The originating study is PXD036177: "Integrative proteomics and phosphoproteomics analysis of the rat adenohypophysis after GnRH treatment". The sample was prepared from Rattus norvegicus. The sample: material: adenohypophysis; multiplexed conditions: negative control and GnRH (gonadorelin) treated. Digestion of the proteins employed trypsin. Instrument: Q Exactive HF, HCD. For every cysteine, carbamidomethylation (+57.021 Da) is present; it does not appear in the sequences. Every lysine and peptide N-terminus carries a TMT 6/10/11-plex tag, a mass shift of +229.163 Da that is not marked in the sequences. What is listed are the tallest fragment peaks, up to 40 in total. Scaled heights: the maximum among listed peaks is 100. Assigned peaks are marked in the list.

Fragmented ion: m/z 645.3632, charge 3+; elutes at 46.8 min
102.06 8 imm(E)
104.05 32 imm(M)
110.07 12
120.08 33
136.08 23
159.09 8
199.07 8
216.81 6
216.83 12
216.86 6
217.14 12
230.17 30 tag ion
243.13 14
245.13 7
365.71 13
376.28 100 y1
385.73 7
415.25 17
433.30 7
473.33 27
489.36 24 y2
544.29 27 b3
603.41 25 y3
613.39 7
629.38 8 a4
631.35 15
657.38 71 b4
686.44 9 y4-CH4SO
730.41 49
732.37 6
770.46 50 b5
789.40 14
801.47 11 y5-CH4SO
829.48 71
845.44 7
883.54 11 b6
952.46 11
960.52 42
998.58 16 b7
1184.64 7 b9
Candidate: AENLLLDADM(+15.99)NIK, probability 99%
Chemical formula: C78[13C]8H146N18[15N]2O27S | Monoisotopic mass: 1933.0596 Da | Bonds covered: 9 of 12